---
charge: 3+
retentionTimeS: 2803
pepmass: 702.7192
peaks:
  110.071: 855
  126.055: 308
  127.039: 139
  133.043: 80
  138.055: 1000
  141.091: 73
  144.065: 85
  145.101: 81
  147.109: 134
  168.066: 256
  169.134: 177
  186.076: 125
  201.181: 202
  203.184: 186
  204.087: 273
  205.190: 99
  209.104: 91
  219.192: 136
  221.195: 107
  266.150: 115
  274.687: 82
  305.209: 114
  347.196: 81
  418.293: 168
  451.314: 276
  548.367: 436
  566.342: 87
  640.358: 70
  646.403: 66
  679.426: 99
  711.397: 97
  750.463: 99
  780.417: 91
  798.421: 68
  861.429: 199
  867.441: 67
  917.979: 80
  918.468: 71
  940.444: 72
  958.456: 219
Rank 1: [iTRAQ8plex]-SFTASC[Carbamidomethyl]PVSAFVPK[iTRAQ8plex] - good
Mods: an iTRAQ 8-plex tag on the N-terminus, carbamidomethylation on C6 and an iTRAQ 8-plex tag on K14
Chemical formula: C82[13C]14H152N22[15N]2O26S
Theoretical neutral mass: 2105.1441 Da
Mass error: -3.9 ppm
Matched intensity: 24%
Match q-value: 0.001
Taxon: Capra hircus
Measured neutral mass: 2105.136 Da
Order taken from the database: S1-T3, P7-V12
Assigned peaks:
| m/z | ion |
|---|---|
| 451.314 | y1 |
| 548.367 | y2 |
| 274.687 | y2^2 |
| 640.358 | b3 |
| 711.397 | b4 |
| 798.421 | b5 |
| 958.456 | b6 |
| 566.342 | y8-17^2 |
| 780.417 | b5-18 |
| 940.444 | b6-18 |
| 133.043 | immonium C(cam) |
| 305.209 | cleaved tag |

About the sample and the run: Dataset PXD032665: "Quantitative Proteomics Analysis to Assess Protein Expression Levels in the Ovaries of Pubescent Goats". Source organism: Capra hircus. Experimental condition: strain: Anhui white goat; material: ovary; itraq mix: prepubertal and pubertal ovaries. The digesting enzyme was trypsin. Acquisition was done on Q Exactive HF.